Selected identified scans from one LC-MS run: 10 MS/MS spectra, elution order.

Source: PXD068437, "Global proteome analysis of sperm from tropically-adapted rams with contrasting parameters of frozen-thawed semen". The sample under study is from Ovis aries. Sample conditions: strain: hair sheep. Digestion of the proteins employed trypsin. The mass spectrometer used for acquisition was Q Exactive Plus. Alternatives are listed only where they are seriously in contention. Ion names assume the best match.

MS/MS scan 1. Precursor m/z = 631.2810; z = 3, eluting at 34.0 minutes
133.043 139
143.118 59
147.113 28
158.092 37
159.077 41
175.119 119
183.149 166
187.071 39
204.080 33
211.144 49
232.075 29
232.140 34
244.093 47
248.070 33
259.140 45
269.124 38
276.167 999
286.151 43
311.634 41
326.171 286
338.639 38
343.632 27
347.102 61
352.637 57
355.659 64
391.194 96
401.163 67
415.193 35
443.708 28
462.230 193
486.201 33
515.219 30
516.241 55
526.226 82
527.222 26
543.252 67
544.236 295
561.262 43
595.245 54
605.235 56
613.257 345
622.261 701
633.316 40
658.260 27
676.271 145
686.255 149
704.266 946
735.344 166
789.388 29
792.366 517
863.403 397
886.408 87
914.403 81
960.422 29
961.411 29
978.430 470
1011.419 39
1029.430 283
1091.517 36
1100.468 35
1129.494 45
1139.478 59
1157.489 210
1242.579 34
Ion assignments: 175.119 y1 +R | 276.167 y2 +T | 391.194 y3 +D | 462.230 y4 +A | 622.261 y5 +C[Carbamidomethyl] | 311.634 y5^2 | 735.344 y6 +L | 792.366 y7 +G | 863.403 y8 +A | 978.430 y9 +D | 1091.517 y10 +L | 286.151 b2 +ER | 415.193 b3 +E | 544.236 b4 +E | 704.266 b5 +C[Carbamidomethyl] | 352.637 b5^2 | 401.163 b6^2 +P | 914.403 b7 +L | 1029.430 b8 +D | 515.219 b8^2 | 1100.468 b9 +A | 1157.489 b10 +G | 158.092 y1-NH3 | 259.140 y2-NH3 | 605.235 y5-NH3 | 960.422 y9-H2O | 961.411 y9-NH3 | 269.124 b2-NH3 | 526.226 b4-H2O | 686.255 b5-H2O | 343.632 b5-H2O^2 | 1011.419 b8-H2O | 1139.478 b10-H2O | 516.241 a4 | 676.271 a5 | 886.408 a7 | 1129.494 a10 | 159.077 int. DA-CO | 183.149 int. PL-CO | 187.071 int. DA | 204.080 int. C[Carbamidomethyl]A-CO | 211.144 int. PL | 232.075 int. C[Carbamidomethyl]A | 244.093 int. DAG | 326.171 int. PLD | 347.102 int. C[Carbamidomethyl]AD | 486.201 int. C[Carbamidomethyl]PLD | 133.043 Imm-C(cam)
Shortlist:
#1 EREEC[Carbamidomethyl]PLDAGLC[Carbamidomethyl]ADTR [99%]

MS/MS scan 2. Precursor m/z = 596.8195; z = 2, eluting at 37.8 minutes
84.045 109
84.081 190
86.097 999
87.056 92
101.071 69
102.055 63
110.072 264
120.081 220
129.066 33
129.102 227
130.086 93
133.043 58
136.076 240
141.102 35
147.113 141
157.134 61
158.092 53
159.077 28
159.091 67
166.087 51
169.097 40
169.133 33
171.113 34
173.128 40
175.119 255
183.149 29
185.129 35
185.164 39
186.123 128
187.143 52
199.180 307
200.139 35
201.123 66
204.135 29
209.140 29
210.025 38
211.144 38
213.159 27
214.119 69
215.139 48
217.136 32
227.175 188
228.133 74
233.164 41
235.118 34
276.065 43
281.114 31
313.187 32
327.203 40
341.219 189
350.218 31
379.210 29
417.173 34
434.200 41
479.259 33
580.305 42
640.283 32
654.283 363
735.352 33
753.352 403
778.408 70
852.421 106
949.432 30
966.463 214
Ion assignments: 175.119 y1 +R | 434.200 y4 +SGD | 654.283 y6 +GY | 753.352 y7 +V | 852.421 y8 +V | 966.463 y9 +N | 227.175 b2 +LL | 341.219 b3 +N | 158.092 y1-NH3 | 417.173 y4-NH3 | 949.432 y9-NH3 | 199.180 a2 | 186.123 int. NV-CO | 200.139 int. LN-CO | 214.119 int. NV | 228.133 int. LN | 313.187 int. NVV | 327.203 int. LNV | 86.097 Imm-L/I | 87.056 Imm-N | 136.076 Imm-Y
Shortlist:
#1 LLNVVGYSGDR [99%]

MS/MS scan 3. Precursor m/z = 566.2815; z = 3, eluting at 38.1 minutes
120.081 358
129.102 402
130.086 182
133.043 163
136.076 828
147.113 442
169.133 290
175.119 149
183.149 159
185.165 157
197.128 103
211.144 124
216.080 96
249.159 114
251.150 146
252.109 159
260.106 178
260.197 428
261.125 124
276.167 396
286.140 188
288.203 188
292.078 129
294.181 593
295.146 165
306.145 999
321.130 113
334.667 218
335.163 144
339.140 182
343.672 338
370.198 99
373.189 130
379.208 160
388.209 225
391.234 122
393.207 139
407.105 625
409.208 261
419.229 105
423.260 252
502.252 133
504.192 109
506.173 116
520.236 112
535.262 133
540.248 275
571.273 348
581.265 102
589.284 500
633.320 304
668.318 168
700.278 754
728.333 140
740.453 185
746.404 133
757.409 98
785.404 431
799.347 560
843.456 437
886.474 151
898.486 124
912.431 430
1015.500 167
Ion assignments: 147.113 y1 +K | 294.181 y2 +F | 409.208 y3 +D | 540.248 y4 +M | 700.278 y5 +C[Carbamidomethyl] | 799.347 y6 +V | 912.431 y7 +L | 251.150 b2 +LH | 388.209 b3 +H | 502.252 b4 +N | 589.284 b5 +S | 295.146 b5^2 | 343.672 b6^2 +P | 785.404 b7 +V | 393.207 b7^2 | 898.486 b8 +L | 129.102 y1-H2O | 130.086 y1-NH3 | 370.198 b3-H2O | 571.273 b5-H2O | 286.140 b5-H2O^2 | 334.667 b6-H2O^2 | 757.409 a7 | 169.133 int. PV-CO | 197.128 int. PV | 252.109 int. HN | 260.106 int. VC[Carbamidomethyl] | 292.078 int. C[Carbamidomethyl]M | 321.130 int. HNS-H2O | 339.140 int. HNS | 373.189 int. LVC[Carbamidomethyl] | 407.105 int. C[Carbamidomethyl]MD | 506.173 int. VC[Carbamidomethyl]MD | 120.081 Imm-F | 133.043 Imm-C(cam)
Shortlist:
#1 LHHNSPVLVC[Carbamidomethyl]MDFK [99%]
Likely co-fragmented peptide: IGDPLLEDTR, charge 2, m/z 564.80; its peaks: 175.119 y1 | 276.167 y2 | 520.236 y4 | 633.320 y5 | 746.404 y6 | 843.456 y7 | 1015.500 y9

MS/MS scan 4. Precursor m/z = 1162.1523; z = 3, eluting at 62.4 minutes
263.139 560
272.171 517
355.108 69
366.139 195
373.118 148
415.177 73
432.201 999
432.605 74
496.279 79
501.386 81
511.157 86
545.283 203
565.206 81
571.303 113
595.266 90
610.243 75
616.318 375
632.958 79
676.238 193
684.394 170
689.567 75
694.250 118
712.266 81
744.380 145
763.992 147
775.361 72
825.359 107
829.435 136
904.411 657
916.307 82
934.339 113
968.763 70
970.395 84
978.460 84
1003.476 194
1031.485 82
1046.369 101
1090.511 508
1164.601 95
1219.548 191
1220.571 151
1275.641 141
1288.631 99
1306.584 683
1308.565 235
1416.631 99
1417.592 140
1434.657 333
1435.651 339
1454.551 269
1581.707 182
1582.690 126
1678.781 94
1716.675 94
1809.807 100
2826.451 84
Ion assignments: 272.171 y2 +PR | 432.201 y3 +C[Carbamidomethyl] | 545.283 y4 +I | 616.318 y5 +A | 744.380 y6 +Q | 904.411 y7 +C[Carbamidomethyl] | 1003.476 y8 +V | 1090.511 y9 +S | 1219.548 y10 +E | 1306.584 y11 +S | 1434.657 y12 +Q | 1581.707 y13 +F | 1809.807 y15 +NN | 712.266 b6 | 825.359 b7 +I | 415.177 y3-NH3 | 1416.631 y12-H2O | 1417.592 y12-NH3 | 373.118 b3-H2O | 694.250 b6-H2O | 970.395 b8-H2O | 1435.651 y12 iso1
Shortlist:
#1 ETC[Carbamidomethyl]SSFIYGGC[Carbamidomethyl]QGNNNNFQSESVC[Carbamidomethyl]QAIC[Carbamidomethyl]PR [99%]

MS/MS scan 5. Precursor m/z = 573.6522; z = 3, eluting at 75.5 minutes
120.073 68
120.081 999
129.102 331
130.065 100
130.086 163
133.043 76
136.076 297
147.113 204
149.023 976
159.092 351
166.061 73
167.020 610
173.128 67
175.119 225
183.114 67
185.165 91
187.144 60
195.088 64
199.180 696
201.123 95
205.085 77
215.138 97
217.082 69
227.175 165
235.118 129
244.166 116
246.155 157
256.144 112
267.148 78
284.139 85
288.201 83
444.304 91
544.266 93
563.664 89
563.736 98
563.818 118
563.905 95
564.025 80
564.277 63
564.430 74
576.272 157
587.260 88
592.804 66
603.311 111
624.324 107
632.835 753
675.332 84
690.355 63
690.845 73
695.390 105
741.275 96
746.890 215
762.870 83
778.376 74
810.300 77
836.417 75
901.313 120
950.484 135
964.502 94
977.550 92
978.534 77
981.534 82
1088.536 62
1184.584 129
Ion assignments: 175.119 y1 +R | 288.201 y2 +L | 444.304 y3 +R | 981.534 y7 | 632.835 y9^2 +PW | 690.355 y10^2 +D | 746.890 y11^2 +I | 227.175 b2 +II | 836.417 y6-NH3 | 964.502 y7-NH3 | 624.324 y9-NH3^2 | 199.180 a2 | 136.076 Imm-Y | 159.092 Imm-W
Shortlist:
#1 IIIDPWKYMDRLR [99%]

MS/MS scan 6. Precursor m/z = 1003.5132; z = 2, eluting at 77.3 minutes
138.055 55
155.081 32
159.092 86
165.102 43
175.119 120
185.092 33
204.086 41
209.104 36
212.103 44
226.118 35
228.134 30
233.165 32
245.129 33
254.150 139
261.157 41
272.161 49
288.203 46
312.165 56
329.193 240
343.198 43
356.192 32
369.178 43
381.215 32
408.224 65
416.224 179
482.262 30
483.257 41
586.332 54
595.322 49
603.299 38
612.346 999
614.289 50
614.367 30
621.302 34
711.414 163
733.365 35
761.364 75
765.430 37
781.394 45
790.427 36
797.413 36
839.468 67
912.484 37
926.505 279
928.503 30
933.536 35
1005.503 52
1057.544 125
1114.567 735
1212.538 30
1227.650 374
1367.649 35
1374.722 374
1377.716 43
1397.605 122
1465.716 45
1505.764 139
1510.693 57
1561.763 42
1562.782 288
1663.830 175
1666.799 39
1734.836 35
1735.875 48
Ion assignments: 175.119 y1 +R | 329.193 y3 +PG | 416.224 y4 +S | 612.346 y6 +PV | 711.414 y7 +V | 839.468 y8 +Q | 926.505 y9 +S | 1057.544 y10 +M | 1114.567 y11 +G | 1227.650 y12 +L | 1374.722 y13 +F | 1505.764 y14 +M | 1562.782 y15 +G | 1663.830 y16 +T | 272.161 b3 +GTL | 343.198 b4 +A | 312.165 y3-NH3 | 595.322 y6-NH3 | 254.150 b3-H2O | 483.257 b6-H2O | 761.364 b8-H2O | 155.081 int. PG | 185.092 int. SP | 228.134 int. QV | 233.165 int. FL-CO | 261.157 int. FL | 381.215 int. PVSP
Shortlist:
#1 GTLATGMFLGMSQVPVSPGR [99%]

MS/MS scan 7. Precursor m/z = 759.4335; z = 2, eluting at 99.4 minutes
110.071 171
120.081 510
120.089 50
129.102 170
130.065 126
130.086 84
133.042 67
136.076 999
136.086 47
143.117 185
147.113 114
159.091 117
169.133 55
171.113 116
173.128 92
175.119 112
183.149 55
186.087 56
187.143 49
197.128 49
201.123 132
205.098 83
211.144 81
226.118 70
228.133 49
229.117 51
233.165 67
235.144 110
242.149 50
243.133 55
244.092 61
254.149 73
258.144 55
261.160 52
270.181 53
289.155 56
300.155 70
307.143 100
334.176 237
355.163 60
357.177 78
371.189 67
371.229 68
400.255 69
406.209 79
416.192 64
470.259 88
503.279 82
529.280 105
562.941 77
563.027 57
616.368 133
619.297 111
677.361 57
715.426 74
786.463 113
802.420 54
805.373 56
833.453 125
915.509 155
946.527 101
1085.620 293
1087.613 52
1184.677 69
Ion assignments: 147.113 y1 +K | 503.279 y4 +DQL | 616.368 y5 +L | 715.426 y6 +V | 786.463 y7 +A | 915.509 y8 +E | 1085.620 y10 +GI | 1184.677 y11 +V | 171.113 b2 +LG | 334.176 b3 +Y | 129.102 y1-H2O | 130.086 y1-NH3 | 371.229 y3-NH3 | 143.117 a2 | 270.181 int. VGI | 300.155 int. GIE | 357.177 int. LDQ | 371.189 int. GIEA | 470.259 int. LDQL | 136.076 Imm-Y
Shortlist:
#1 LGYVGIEAVLDQLK [99%]

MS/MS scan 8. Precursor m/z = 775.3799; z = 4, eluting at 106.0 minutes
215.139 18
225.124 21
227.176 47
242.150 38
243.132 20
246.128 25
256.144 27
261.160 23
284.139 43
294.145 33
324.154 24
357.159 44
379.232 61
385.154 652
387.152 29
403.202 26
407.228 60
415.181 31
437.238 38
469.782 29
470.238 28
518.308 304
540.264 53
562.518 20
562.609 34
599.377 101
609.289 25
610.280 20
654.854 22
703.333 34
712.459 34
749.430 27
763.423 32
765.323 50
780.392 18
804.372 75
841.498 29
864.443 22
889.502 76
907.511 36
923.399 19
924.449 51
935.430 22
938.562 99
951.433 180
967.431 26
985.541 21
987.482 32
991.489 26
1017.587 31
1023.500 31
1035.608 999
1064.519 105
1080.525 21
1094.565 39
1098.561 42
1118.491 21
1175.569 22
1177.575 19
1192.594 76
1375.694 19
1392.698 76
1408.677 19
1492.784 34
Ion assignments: 403.202 y3 +NNR | 540.264 y4 +H | 703.333 y5 +Y | 804.372 y6 +T | 951.433 y7 +F | 1064.519 y8 +I | 1192.594 y9 +Q | 1392.698 y11 +SL | 227.176 b2 +II | 991.489 b11 | 1177.575 b12 +W | 1175.569 y9-NH3 | 1375.694 y11-NH3
Shortlist:
#1 IIGGQDAAHGAWPWM[Oxidation]VSLQIFTYHNNR [90%]

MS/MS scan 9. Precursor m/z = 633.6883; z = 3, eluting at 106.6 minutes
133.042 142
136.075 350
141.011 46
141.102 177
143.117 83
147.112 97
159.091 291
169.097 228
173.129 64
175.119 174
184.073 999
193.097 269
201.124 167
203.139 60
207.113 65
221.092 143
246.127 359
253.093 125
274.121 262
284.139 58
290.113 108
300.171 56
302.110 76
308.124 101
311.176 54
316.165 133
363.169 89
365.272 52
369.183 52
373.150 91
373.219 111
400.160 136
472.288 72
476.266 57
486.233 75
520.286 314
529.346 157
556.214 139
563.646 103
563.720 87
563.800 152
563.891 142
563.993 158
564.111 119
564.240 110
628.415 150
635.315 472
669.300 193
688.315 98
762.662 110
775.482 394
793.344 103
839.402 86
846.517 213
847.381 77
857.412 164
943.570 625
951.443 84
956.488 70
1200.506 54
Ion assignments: 175.119 y1 +R | 529.346 y4 +LQI | 628.415 y5 +V | 775.482 y6 +F | 846.517 y7 +A | 943.570 y8 +P | 472.288 y8^2 | 253.093 b2 +DH | 400.160 b3 +F | 857.412 b8 | 956.488 b9 +V | 556.214 b5-H2O | 669.300 b6-H2O | 839.402 b8-H2O | 316.165 int. PAF
Shortlist:
#1 DHFSSLLGVPAFVLQIR [99%]

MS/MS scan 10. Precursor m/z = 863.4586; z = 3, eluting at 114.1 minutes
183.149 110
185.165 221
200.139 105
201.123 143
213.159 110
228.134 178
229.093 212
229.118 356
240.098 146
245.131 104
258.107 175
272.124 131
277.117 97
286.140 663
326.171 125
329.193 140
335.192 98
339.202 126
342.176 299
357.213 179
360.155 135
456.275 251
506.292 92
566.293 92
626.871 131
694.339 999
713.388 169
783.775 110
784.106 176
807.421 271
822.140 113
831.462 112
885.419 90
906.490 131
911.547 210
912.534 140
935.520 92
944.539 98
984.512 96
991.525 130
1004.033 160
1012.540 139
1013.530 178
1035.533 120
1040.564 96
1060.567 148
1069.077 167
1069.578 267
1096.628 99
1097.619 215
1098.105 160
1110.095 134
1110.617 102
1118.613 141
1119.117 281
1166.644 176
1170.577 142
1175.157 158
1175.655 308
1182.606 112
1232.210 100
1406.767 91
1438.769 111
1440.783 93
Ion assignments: 335.192 y3 +TSK | 694.339 y6 +PFD | 807.421 y7 +I | 906.490 y8 +V | 1035.533 y9 +E | 1182.606 y10 +F | 506.292 b4 | 831.462 b7 +PID | 944.539 b8 +L | 1406.767 b12 | 984.512 y17-H2O^2 | 1096.628 b10-H2O | 1097.619 b10-NH3 | 326.171 int. PID | 360.155 int. PFD
Shortlist:
#1 KYTIPIDLLGYEFEVIPFDTSK [90%]